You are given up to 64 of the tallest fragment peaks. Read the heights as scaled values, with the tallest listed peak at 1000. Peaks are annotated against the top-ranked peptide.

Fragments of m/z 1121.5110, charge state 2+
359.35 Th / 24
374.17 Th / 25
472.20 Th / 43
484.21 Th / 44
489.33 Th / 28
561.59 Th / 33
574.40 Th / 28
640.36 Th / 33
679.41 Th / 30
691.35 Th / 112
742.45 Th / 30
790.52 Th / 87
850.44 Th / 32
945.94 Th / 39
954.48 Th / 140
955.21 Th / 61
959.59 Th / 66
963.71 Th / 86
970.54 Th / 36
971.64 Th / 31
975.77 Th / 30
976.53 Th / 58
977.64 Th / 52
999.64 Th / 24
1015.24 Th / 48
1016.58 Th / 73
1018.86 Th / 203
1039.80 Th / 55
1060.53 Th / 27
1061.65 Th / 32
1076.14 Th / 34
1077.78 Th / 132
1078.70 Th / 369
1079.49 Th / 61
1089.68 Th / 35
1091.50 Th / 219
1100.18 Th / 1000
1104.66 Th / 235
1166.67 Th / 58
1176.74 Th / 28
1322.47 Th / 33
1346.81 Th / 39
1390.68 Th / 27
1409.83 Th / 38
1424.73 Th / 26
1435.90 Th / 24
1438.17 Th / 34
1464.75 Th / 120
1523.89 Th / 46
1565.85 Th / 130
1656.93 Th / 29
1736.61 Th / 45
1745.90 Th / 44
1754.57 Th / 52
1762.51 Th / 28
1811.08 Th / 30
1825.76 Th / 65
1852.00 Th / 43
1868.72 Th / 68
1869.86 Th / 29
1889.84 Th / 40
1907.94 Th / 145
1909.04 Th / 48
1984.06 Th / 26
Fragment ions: 374.17 y3+, 489.33 y4+, 691.35 y6+, 790.52 y7+, 954.48 y17++, 959.59 y9-NH3+, 976.53 y9+, 1018.86 y18++, 1060.53 y10-NH3+, 1077.78 y10+, 1176.74 y11+, 1424.73 a12+, 1464.75 y13+, 1565.85 y14+, 1868.72 b16+, 1869.86 b16+ isotope, 1889.84 y17-H2O+, 1907.94 y17+, 1909.04 y17+ isotope
Best candidate: [Carbamyl]-YKPNMTC[Carbamidomethyl]QVTGEVSDDNLK - good
Theoretical neutral mass: 2241.0042 Da | Bond coverage: 11 of 18 | Observed mass: 2241.007 Da | Order not shown by the fragments: P3-M5, C7-Q8, G11-E12, S14-D15, N17-K19

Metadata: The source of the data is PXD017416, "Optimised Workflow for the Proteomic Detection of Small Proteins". The biological source of the sample is Bacillus subtilis subsp. subtilis str. 168. Sample conditions: strain: 168 trp+; material: cells; extract: Lys-C digest; method: LTQ Orbitrap Elite, CID. For these spectra the fragmentation method was CID. Fragment tolerance: 0.5 m/z.